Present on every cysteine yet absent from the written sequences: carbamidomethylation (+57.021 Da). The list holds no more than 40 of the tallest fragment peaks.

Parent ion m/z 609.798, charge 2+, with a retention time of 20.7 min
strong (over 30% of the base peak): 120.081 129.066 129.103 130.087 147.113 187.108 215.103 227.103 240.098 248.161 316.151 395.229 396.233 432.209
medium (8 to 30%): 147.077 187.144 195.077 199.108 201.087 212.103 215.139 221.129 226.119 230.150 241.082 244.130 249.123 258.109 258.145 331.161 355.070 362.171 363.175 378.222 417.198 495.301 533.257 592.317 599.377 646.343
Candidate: EQLTSDKTPEA
Conf.: high, 90%
Mods: none
Elemental formula: C50H83N13O22
Backbone bonds with an ion: 3 of 10
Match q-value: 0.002
Taxon: Mus musculus
Neutral mass: 1217.581 Da
Order not shown by the fragments: E1-Q2, L3-K7, P9-A11
Ions assigned:
201.087 y2-H2O
240.098 b2-H2O
241.082 b2-NH3
258.109 b2
316.151 y3
417.198 y4

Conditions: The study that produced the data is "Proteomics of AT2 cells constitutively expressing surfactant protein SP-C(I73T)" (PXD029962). The material is from Mus musculus. Sample conditions: strain: C57BL/6J; material: isolated lung alveolar type 2 cells; genotype: wild type (WT/CreERT). The enzyme used for digestion was trypsin. Measured on Q Exactive HF (HCD).